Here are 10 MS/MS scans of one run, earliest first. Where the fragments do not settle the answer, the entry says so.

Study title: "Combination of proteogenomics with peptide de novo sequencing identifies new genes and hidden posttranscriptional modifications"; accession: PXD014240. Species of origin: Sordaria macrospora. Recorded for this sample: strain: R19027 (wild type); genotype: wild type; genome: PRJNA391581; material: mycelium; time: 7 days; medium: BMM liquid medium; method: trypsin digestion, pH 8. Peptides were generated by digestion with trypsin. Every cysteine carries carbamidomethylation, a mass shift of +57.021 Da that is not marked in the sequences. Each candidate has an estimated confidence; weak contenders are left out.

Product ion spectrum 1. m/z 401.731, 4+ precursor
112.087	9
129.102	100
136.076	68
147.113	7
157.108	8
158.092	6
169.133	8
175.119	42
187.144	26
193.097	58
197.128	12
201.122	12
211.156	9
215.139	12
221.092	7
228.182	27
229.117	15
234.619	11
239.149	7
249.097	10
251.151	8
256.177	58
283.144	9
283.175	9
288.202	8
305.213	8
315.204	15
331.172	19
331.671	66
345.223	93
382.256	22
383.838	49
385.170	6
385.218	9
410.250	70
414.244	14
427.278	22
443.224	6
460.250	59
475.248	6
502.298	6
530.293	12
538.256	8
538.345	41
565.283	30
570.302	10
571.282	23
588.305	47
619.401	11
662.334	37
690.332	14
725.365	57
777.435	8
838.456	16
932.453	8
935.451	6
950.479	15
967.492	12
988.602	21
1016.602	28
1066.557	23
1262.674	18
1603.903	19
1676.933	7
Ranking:
  RVPGKVEIHQN(+0.98)GIR, probability 0.99
Elemental formula: C69H118N24O20 | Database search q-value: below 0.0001 | Protein: FACT complex subunit (SMACR_03231, A0A8S8ZZT4)
Peak assignments: 112.087 [R-NH3 immonium], 157.108 [y1-H2O], 158.092 [y1-NH3], 169.133 [internal-VP-CO], 175.119 [y1], 197.128 [internal-VP], 201.122 [internal-VE-CO], 228.182 [a2], 229.117 [internal-VE], 239.149 [b2-NH3], 251.151 [internal-IH], 256.177 [b2], 283.175 [internal-PGK], 288.202 [y2], 345.223 [y3], 382.256 [a4], 410.250 [b4], 443.224 [y4-NH3], 460.250 [y4], 475.248 [y8-H2O++], 538.345 [b5], 571.282 [y5-NH3], 588.305 [y5], 619.401 [b6-H2O], 725.365 [y6], 838.456 [y7], 967.492 [y8], 988.602 [a9], 1016.602 [b9], 1066.557 [y9], 1603.903 [parent]

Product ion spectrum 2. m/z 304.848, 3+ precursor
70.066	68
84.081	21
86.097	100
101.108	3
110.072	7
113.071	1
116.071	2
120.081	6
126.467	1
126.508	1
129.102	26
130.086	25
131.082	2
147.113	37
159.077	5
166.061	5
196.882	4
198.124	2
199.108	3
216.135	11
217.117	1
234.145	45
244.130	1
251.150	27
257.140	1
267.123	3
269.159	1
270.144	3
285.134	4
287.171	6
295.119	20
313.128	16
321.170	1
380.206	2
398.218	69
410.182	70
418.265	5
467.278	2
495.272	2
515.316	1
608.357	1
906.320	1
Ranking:
  LHFPLASK, probability 0.99
Elemental formula: C44H69N11O10 | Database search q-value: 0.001 | Protein: Inosine-5'-monophosphate dehydrogenase (SMACR_02848, A0A8S8ZTT4)
Peak assignments: 70.066 [P immonium], 84.081 [K-NH3 immonium], 86.097 [L/I immonium], 101.108 [K immonium], 110.072 [H immonium], 120.081 [F immonium], 129.102 [y1-H2O], 130.086 [y1-NH3], 131.082 [internal-AS-CO], 147.113 [y1], 159.077 [internal-AS], 216.135 [y2-H2O], 217.117 [y2-NH3], 234.145 [y2], 251.150 [b2], 257.140 [internal-HF-CO], 285.134 [internal-HF], 287.171 [y3-H2O], 380.206 [b3-H2O], 398.218 [b3], 418.265 [y4], 467.278 [a4], 495.272 [b4], 515.316 [y5], 608.357 [b5]

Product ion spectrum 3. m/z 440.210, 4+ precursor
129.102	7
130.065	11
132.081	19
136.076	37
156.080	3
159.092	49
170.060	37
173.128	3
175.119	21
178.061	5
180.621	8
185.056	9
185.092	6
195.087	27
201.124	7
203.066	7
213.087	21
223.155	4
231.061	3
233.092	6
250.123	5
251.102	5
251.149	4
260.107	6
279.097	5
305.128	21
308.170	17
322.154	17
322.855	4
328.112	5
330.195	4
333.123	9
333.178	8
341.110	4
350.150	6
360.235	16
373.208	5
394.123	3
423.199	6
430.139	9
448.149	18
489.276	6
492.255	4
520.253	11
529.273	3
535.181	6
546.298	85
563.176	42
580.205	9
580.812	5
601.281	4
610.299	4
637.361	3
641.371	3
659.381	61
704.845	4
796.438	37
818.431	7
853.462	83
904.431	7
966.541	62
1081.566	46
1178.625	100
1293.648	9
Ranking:
  WYDDPDIGHIGEGKR, probability 0.99
Elemental formula: C78H112N22O25 | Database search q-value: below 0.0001 | Protein: Multicopper oxidase (SMACR_03042, A0A8S8ZTW7)
Peak assignments: 136.076 [Y immonium], 159.092 [W immonium], 175.119 [y1], 180.621 [y3++], 185.092 [internal-DP-CO], 195.087 [internal-GH], 203.066 [internal-DD-CO], 213.087 [internal-DP], 223.155 [internal-HI-CO], 231.061 [internal-DD], 251.102 [internal-YD-CO], 251.149 [internal-HI], 279.097 [internal-YD], 308.170 [internal-IGH], 322.154 [a2], 322.855 [y9+++], 328.112 [internal-DDP], 330.195 [y6++], 350.150 [b2], 360.235 [y3], 394.123 [internal-YDD], 423.199 [internal-DIGH], 489.276 [y4], 520.253 [internal-PDIGH], 529.273 [y5-NH3], 546.298 [y5], 580.205 [b4], 580.812 [y11-H2O++], 641.371 [y6-H2O], 659.381 [y6], 704.845 [y13++], 796.438 [y7], 853.462 [y8], 966.541 [y9], 1081.566 [y10], 1178.625 [y11], 1293.648 [y12]

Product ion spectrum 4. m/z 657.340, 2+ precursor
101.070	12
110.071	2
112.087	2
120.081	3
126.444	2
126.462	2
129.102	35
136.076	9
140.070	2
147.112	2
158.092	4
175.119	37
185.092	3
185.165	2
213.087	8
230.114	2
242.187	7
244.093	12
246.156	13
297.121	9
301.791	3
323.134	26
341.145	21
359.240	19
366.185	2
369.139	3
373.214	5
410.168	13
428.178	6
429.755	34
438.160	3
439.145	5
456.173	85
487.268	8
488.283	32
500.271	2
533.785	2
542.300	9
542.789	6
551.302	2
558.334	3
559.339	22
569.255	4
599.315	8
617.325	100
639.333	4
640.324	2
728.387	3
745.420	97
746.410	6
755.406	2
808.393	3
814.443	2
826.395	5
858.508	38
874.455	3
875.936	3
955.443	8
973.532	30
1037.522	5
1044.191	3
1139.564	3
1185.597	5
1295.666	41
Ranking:
  (-18.01)-ETQDLKEELAR, probability 0.70
  anything else, probability 0.30
Peak assignments: 101.070 [Q immonium], 112.087 [R-NH3 immonium], 158.092 [y1-NH3], 175.119 [y1], 185.092 [a2], 213.087 [b2], 230.114 [internal-TQ], 242.187 [internal-LK], 244.093 [internal-QD], 246.156 [y2], 323.134 [b3-H2O], 341.145 [b3], 359.240 [y3], 373.214 [y6++], 428.178 [a4], 429.755 [y7++], 438.160 [b4-H2O], 439.145 [b4-NH3], 456.173 [b4], 487.268 [y8++], 488.283 [y4], 500.271 [internal-LKEE], 542.789 [y9-NH3++], 551.302 [y9++], 569.255 [b5], 599.315 [y5-H2O], 617.325 [y5], 728.387 [y6-NH3], 745.420 [y6], 826.395 [b7], 858.508 [y7], 955.443 [b8], 973.532 [y8], 1139.564 [b10]

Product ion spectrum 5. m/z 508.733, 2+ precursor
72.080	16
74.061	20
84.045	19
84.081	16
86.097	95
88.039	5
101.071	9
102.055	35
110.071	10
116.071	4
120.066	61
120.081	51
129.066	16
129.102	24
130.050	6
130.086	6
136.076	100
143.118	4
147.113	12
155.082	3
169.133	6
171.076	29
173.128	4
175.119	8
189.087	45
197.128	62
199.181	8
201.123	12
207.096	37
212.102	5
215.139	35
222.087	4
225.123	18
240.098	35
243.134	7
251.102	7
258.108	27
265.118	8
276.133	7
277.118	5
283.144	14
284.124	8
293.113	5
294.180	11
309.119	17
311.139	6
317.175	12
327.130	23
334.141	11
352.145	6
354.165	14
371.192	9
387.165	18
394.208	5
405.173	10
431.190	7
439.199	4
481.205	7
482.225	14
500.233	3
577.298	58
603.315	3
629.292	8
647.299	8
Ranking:
  EIEQFYST, probability 0.98
Elemental formula: C46H65N9O17 | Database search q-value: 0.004 | Protein: ATP-dependent RNA helicase eIF4A (SMACR_00367, A0A8S8ZRD4)
Peak assignments: 74.061 [T immonium], 84.045 [E-H2O immonium], 86.097 [L/I immonium], 101.071 [Q immonium], 102.055 [a1], 120.066 [y1], 120.081 [F immonium], 136.076 [Y immonium], 189.087 [y2-H2O], 207.096 [y2], 215.139 [a2], 225.123 [b2-H2O], 240.098 [internal-EQ-H2O], 243.134 [b2], 251.102 [internal-YS], 258.108 [internal-EQ], 276.133 [internal-QF], 283.144 [internal-FY-CO], 311.139 [internal-FY], 352.145 [y3-H2O], 354.165 [b3-H2O], 371.192 [internal-IEQ], 387.165 [internal-EQF-H2O], 405.173 [internal-EQF], 439.199 [internal-QFY], 482.225 [b4-H2O], 500.233 [b4], 629.292 [b5-H2O], 647.299 [b5]

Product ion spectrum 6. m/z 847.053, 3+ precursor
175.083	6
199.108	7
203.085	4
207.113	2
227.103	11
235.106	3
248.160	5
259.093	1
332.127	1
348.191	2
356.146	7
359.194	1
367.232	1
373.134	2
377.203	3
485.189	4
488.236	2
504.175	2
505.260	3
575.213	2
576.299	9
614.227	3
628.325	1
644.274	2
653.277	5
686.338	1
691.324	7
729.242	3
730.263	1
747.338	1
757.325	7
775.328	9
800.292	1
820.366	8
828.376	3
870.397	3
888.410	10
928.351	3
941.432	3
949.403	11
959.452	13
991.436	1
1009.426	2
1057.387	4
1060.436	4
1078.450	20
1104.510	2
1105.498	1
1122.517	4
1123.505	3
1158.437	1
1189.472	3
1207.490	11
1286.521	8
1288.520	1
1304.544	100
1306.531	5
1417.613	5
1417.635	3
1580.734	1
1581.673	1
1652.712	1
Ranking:
  AMEGADSLIAYLPEEEEDAQETK, probability 0.99
Elemental formula: C107H167N25O44S | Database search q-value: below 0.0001 | Protein: Oxidoreductase (SMACR_08481, A0A8S8ZJW1)
Peak assignments: 199.108 [internal-PE-CO], 203.085 [b2], 207.113 [internal-AY-CO], 227.103 [internal-PE], 235.106 [internal-AY], 248.160 [y2], 259.093 [internal-EE], 332.127 [b3], 348.191 [internal-IAY], 356.146 [internal-PEE], 359.194 [y3-H2O], 373.134 [internal-EGAD], 377.203 [y3], 485.189 [internal-PEEE], 488.236 [y4-NH3], 505.260 [y4], 575.213 [b6], 576.299 [y5], 614.227 [internal-PEEEE], 691.324 [y6], 747.338 [a8], 757.325 [b8-H2O], 775.328 [b8], 820.366 [y7], 870.397 [b9-H2O], 888.410 [b9], 941.432 [b10-H2O], 949.403 [y8], 959.452 [b10], 1060.436 [y9-H2O], 1078.450 [y9], 1104.510 [y20++], 1122.517 [b11], 1207.490 [y10], 1304.544 [y11], 1417.635 [y12]

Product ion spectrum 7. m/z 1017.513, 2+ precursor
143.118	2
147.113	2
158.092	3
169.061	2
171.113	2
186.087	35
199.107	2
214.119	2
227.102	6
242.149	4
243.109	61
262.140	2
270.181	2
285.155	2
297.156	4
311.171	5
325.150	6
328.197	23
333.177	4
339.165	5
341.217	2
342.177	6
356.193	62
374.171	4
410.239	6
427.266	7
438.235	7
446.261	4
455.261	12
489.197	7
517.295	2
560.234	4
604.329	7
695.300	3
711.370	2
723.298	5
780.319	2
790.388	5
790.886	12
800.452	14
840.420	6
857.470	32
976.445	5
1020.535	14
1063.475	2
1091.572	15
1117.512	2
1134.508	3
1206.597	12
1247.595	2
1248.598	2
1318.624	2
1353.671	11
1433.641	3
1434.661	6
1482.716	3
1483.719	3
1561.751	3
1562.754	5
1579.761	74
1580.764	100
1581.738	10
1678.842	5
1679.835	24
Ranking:
  NAGIVPEFDAYGPVSALADK, probability 0.99
Elemental formula: C92H140N22O30 | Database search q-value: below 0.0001 | Protein: Short chain dehydrogenase (SMACR_01191, A0A8S8ZXZ9)
Peak assignments: 143.118 [internal-GI-CO], 147.113 [y1], 158.092 [a2], 169.061 [b2-NH3], 171.113 [internal-GI], 186.087 [b2], 199.107 [internal-PE-CO], 227.102 [internal-PE], 242.149 [internal-AGI], 243.109 [b3], 262.140 [y2], 270.181 [internal-GIV], 328.197 [a4], 333.177 [y3], 339.165 [b4-NH3], 341.217 [internal-AGIV], 356.193 [b4], 374.171 [internal-PEF], 427.266 [a5], 438.235 [b5-NH3], 446.261 [y4], 455.261 [b5], 489.197 [internal-PEFD], 517.295 [y5], 560.234 [internal-PEFDA], 604.329 [y6], 723.298 [internal-PEFDAY], 790.388 [y15++], 800.452 [y8], 857.470 [y9], 1020.535 [y10], 1091.572 [y11], 1206.597 [y12], 1353.671 [y13], 1482.716 [y14], 1483.719 [y14 isotope], 1561.751 [y15-H2O], 1562.754 [y15-H2O isotope], 1579.761 [y15], 1580.764 [y15 isotope], 1678.842 [y16]

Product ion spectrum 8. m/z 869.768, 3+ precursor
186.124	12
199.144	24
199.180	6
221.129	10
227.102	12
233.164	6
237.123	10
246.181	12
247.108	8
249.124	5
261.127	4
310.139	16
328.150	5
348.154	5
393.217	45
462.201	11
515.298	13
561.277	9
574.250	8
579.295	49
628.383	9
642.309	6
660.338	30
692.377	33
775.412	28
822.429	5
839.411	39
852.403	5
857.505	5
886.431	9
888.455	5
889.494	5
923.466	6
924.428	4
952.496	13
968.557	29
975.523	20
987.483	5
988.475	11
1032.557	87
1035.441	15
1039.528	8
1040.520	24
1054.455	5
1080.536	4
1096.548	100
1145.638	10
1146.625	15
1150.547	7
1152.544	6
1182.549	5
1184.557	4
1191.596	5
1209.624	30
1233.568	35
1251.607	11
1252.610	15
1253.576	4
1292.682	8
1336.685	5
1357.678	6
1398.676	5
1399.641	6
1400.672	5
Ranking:
  VVGKEM(+15.99)PETYTFLGSLMLWM(+31.99)VK, probability 0.45
  VVGKEM(+15.99)PETYTFLGSLMLW(+31.99)MVK, probability 0.30
  VVGKEM(+15.99)PETYTFLGSLM(+31.99)LWMVK, probability 0.15
Protein: NmrA-like domain-containing protein (SMACR_05656, A0A8S8ZG92)
Peak assignments under the best match: 199.144 [b2], 246.181 [y2], 310.139 [internal-PET-H2O], 328.150 [internal-PET], 462.201 [internal-GKEM(+15.99)], 660.338 [b6], 822.429 [b8-CH4SO], 839.411 [y6], 886.431 [b8], 952.496 [y7], 987.483 [b9], 1039.528 [y8], 1096.548 [y9], 1150.547 [b10], 1209.624 [y10], 1233.568 [b11-H2O], 1251.607 [b11], 1252.610 [b11 isotope], 1398.676 [b12]

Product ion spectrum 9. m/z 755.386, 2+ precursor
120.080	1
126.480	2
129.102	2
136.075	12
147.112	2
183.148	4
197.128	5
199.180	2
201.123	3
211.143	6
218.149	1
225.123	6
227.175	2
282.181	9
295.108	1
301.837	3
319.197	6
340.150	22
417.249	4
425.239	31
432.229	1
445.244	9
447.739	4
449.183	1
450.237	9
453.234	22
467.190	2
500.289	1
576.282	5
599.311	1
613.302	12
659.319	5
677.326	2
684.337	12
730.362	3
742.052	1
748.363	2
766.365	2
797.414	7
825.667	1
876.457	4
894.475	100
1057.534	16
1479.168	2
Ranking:
  (-18.01)-EIDLYPLAYMTAK, probability 0.75
  anything else, probability 0.25
Peak assignments: 129.102 [y1-H2O], 136.075 [Y immonium], 147.112 [y1], 183.148 [internal-PL-CO], 197.128 [a2], 201.123 [y2-NH3], 211.143 [internal-PL], 218.149 [y2], 225.123 [b2], 282.181 [internal-PLA], 295.108 [internal-YM], 319.197 [y3], 340.150 [b3], 425.239 [a4], 432.229 [y4-H2O], 445.244 [internal-YPLA], 447.739 [y8++], 450.237 [y4], 453.234 [b4], 576.282 [internal-PLAYM], 613.302 [y5], 677.326 [internal-PLAYMT], 684.337 [y6], 797.414 [y7], 876.457 [y8-H2O], 894.475 [y8], 1057.534 [y9]

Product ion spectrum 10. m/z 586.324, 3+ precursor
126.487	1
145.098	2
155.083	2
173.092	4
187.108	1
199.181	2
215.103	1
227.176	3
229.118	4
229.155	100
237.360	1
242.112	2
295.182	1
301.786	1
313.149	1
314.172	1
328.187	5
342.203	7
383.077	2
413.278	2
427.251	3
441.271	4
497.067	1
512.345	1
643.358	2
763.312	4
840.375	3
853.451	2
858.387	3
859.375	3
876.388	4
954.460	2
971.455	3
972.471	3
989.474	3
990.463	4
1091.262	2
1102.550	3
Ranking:
  ATSAETSDLLLLDVVPL, probability 0.90
Elemental formula: C78H133N17O28 | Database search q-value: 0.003 | Protein: non-chaperonin molecular chaperone ATPase (SMACR_04972, A0A8S8ZGD3)
Peak assignments: 145.098 [a2], 155.083 [b2-H2O], 173.092 [b2], 187.108 [internal-DV-CO], 199.181 [internal-LL-CO], 215.103 [internal-DV], 227.176 [internal-LL], 229.118 [internal-DL], 229.155 [y2], 242.112 [b3-H2O], 313.149 [b4-H2O], 314.172 [internal-DVV], 328.187 [internal-LDV], 342.203 [internal-DLL], 427.251 [internal-LDVV], 441.271 [internal-LLDV], 763.312 [b8], 858.387 [b9-H2O], 876.388 [b9], 971.455 [b10-H2O], 989.474 [b10], 1102.550 [b11]